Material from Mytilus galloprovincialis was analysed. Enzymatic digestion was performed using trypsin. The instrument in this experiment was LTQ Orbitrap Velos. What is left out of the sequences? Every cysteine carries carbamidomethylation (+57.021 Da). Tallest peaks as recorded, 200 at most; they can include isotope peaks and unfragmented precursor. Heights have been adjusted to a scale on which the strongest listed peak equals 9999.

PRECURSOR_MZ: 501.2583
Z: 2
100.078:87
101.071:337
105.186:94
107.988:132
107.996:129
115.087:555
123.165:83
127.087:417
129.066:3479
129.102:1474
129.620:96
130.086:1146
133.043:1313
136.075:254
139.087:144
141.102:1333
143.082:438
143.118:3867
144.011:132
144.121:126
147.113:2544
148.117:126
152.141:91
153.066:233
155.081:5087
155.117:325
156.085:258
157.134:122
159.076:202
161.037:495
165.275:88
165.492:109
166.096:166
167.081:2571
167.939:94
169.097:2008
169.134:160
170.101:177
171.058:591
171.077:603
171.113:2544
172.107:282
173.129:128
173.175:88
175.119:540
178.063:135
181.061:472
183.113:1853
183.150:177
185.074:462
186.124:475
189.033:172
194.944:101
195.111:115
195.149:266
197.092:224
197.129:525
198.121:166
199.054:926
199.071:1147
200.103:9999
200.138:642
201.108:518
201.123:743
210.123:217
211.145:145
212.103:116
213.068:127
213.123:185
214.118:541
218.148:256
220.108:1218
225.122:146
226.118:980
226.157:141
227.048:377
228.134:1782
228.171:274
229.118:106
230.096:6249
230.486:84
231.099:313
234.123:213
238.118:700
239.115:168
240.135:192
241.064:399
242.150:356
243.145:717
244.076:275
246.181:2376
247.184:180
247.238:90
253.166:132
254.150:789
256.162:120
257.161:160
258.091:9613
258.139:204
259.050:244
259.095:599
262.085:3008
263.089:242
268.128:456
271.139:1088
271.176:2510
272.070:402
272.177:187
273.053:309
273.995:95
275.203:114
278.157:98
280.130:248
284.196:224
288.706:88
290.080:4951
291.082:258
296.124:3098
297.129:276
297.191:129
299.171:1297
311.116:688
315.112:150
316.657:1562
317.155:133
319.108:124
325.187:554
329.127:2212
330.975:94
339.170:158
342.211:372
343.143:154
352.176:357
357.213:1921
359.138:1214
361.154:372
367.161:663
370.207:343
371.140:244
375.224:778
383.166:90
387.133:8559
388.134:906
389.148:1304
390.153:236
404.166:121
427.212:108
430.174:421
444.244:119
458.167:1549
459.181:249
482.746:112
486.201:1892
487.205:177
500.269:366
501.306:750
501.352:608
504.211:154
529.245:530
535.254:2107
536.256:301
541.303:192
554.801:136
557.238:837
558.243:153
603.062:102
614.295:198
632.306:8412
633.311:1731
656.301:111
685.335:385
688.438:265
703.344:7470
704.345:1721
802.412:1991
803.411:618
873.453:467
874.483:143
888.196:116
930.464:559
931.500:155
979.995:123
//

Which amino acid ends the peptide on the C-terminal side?
Residue: lysine (K).

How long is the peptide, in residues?
10 amino acid residues.

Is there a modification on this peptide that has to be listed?
Modifications to report: none.

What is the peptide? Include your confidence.
AGAVAPCEVK
Certainty: 99%

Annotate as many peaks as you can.
101.071 a2, 129.066 b2, 129.102 y1-H2O, 130.086 y1-NH3, 133.043 imm. C(cam), 147.113 y1, 148.117 y1 13C, 172.107 a3, 200.103 b3, 201.108 b3 13C, 228.134 int. GAV, 228.171 y2-H2O, 242.150 int. AVA, 246.181 y2, 247.184 y2 13C, 271.176 a4, 272.177 a4 13C, 299.171 b4, 316.657 y5^2, 329.127 int. APC, 342.211 a5, 352.176 y6^2, 357.213 y3-H2O, 370.207 b5, 371.140 int. CEV-H2O, 375.224 y3, 387.133 int. PCE, 388.134 int. PCE 13C, 389.148 int. CEV, 390.153 int. CEV 13C, 458.167 int. APCE, 486.201 int. PCEV, 487.205 int. PCEV 13C, 535.254 y4, 536.256 y4 13C, 614.295 y5-H2O, 632.306 y5, 633.311 y5 13C, 685.335 y6-H2O, 703.344 y6, 704.345 y6 13C, 802.412 y7, 803.411 y7 13C, 873.453 y8, 930.464 y9